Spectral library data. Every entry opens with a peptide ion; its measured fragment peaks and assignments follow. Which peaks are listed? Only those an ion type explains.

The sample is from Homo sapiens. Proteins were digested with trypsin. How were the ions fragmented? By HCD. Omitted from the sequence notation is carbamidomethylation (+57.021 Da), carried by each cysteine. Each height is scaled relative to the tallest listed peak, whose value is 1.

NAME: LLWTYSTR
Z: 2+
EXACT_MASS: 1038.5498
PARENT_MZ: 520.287
#m/z	I	ion
136.077	0.024	imm. Y
159.093	0.345	imm. W
175.120	0.083	y1
199.182	0.517	a2
227.177	0.174	b2
260.141	0.020	int WT-CO
272.176	0.023	int LW-CO
288.135	0.033	int WT
300.171	0.025	int LW
363.201	0.093	y3
398.196	0.023	y6-H2O^2
398.687	0.115	y6-NH3^2
407.201	0.031	y6^2
509.242	0.022	y4-NH3
526.265	0.283	y4
627.313	0.492	y5
795.385	0.073	y6-H2O
813.393	1.000	y6
926.477	0.096	y7
//
Chance of being right: 0.99

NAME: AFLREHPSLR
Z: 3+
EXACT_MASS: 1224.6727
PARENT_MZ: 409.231
#m/z	I	ion
110.072	0.215	imm. H
112.087	0.026	imm. R-NH3
120.081	1.000	imm. F
157.098	0.021	int PS-CO
158.093	0.029	y1-NH3
175.119	0.295	y1
185.092	0.029	int PS
191.118	0.260	a2
219.113	0.062	b2
236.648	0.678	y4^2
288.203	0.070	y2
375.235	0.368	y3
377.704	0.086	b6^2
385.553	0.058	y9^3
403.228	0.029	precursor-H2O^3
439.236	0.024	y7-NH3^2
447.749	0.052	y7^2
454.277	0.032	y4-H2O
455.260	0.034	y4-NH3
472.288	0.590	y4
488.299	0.043	b4
495.779	0.067	y8-NH3^2
504.291	0.400	y8^2
536.294	0.024	int LREH
569.313	0.028	y9-NH3^2
577.825	0.293	y9^2
589.346	0.049	a5
609.346	0.021	y5
617.341	0.088	b5
726.405	0.138	a6
754.400	0.251	b6
//
Chance of being right: 0.99

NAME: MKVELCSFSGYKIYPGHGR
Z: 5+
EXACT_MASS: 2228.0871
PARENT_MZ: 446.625
#m/z	I	ion
102.055	0.072	imm. E
104.053	0.307	imm. M
110.072	0.108	imm. H
120.081	0.517	imm. F
133.043	0.343	imm. C(cam)
136.076	0.722	imm. Y
175.119	0.060	y1
185.104	0.117	y3^2
201.124	0.101	int VE-CO
207.113	0.653	int SF-CO
220.075	0.067	int CS-CO
229.118	0.067	int VE
232.141	0.136	y2
235.108	0.150	int SF
248.070	0.049	int CS
260.143	0.052	b2
262.141	0.424	y5^2
292.166	0.073	b5-H2O^2
343.673	0.075	y6^2
369.199	0.113	y3
383.204	0.063	y10^3
412.215	0.130	y11^3
426.222	0.188	y4
461.238	0.122	y12^3
464.262	0.085	y8^2
470.243	0.052	b4-H2O
470.298	0.071	int KVEL
488.256	0.104	b4
490.250	0.098	y13^3
523.274	1.000	y5
543.593	0.054	y14^3
574.304	0.106	y10^2
574.805	0.110	y10^2 M+1
617.820	0.485	y11^2
686.338	0.350	y6
691.354	0.184	y12^2
734.873	0.092	y13^2
799.420	0.180	y7
//
Chance of being right: 0.99

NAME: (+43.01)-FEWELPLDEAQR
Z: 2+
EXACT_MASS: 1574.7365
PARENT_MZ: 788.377
#m/z	I	ion
102.055	0.045	imm. E
120.081	0.166	imm. F
158.092	0.023	y1-NH3
159.092	0.553	imm. W
163.087	0.325	a1
175.119	0.141	y1
183.149	0.049	int LP-CO
191.082	0.253	b1
211.145	0.025	int LP
229.118	0.014	int LD
245.077	0.014	int DE
286.151	0.019	y2-NH3
288.134	0.058	int EW-CO
298.119	0.085	int EW-H2O
303.177	0.022	y2
316.129	0.230	int EW
320.124	0.224	b2
326.171	0.073	int PLD
374.215	0.099	y3
455.214	0.055	int PLDE
478.209	0.033	a3
485.244	0.014	y4-H2O
503.257	0.237	y4
506.203	0.071	b3
526.250	0.037	int PLDEA
618.286	0.055	y5
635.246	0.025	b4
654.310	0.016	int PLDEAQ
731.370	0.051	y6
810.413	0.033	y7-H2O
811.395	0.071	y7-NH3
828.422	1.000	y7
923.496	0.013	y8-H2O
941.506	0.300	y8
1052.538	0.038	y9-H2O
1070.548	0.168	y9
1256.627	0.060	y10
//
Chance of being right: 0.99

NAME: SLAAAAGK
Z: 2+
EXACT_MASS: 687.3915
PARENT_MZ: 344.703
#m/z	I	ion
115.087	0.028	int AA-CO
129.102	0.070	y1-H2O
130.087	0.041	y1-NH3
143.082	0.062	int AA
147.113	0.132	y1
157.134	0.017	int LA-CO
173.129	1.000	a2
185.128	0.020	int LA
186.124	0.030	y2-H2O
201.124	0.247	b2
204.134	0.181	y2
214.119	0.107	int AAA
257.162	0.027	y3-H2O
271.141	0.032	int AAAG
272.161	0.030	b3
275.172	0.144	y3
285.155	0.026	int AAAA
301.188	0.020	y7^2
327.204	0.015	int LAAA
417.246	0.177	y5
488.283	0.697	y6
601.366	0.028	y7
//
Chance of being right: 0.99